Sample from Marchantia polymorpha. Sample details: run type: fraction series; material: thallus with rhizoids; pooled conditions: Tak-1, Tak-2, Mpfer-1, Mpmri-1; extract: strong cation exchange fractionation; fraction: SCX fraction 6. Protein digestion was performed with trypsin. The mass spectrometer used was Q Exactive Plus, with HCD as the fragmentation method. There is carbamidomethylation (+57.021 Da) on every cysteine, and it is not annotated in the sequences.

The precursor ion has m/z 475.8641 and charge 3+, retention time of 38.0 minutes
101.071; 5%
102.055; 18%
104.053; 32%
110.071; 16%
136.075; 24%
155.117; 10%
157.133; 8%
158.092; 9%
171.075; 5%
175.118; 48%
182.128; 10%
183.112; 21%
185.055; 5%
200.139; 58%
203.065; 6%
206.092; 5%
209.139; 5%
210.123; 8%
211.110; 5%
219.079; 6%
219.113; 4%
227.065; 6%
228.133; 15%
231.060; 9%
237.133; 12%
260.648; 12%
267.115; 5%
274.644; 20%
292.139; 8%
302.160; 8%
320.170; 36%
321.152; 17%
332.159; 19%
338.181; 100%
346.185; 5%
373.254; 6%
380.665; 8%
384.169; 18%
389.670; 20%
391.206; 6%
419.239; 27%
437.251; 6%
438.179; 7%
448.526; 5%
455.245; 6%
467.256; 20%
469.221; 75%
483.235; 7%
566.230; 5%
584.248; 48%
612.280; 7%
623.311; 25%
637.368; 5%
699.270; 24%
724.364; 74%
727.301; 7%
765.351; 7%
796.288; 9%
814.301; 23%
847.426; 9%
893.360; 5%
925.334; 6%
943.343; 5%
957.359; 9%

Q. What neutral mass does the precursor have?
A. Neutral mass = 3 × (m/z − 1.00728) = 1424.570 Da.

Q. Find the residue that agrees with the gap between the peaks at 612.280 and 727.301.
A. The spacing comes out at 115.021. That corresponds to aspartate (D), residue mass 115.027.

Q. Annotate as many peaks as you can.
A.
mz,ion
102.055,immonium E
104.053,immonium M
110.071,immonium H
136.075,immonium Y
158.092,y1-NH3
175.118,y1
183.112,b2-CH4SO
203.065,DD-CO internal
209.139,VH-CO internal
219.113,a2
231.060,DD internal
237.133,VH internal
320.170,y2-H2O
321.152,y2-NH3
338.181,y2
384.169,b3
419.239,b4-CH4SO
455.245,a4
469.221,y3
483.235,b4
584.248,y4
612.280,b5
699.270,y5
727.301,b6
796.288,y6-H2O
814.301,y6
893.360,b8-CH4SO
925.334,y7-H2O
943.343,y7
957.359,b8

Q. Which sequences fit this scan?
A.
1) M(+15.99)VHVEDDDMYR, probability 99%

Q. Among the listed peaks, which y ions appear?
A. y1, y2, y3, y4, y5, y6 and y7.

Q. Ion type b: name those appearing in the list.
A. b3, b4, b5, b6 and b8.

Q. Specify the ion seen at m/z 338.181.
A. m/z: 338.181 | Ion: y2 | Description: the last 2 residues (YR), charge 1+

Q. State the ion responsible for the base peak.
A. m/z 338.181 = y2; the last 2 residues (YR), charge 1+.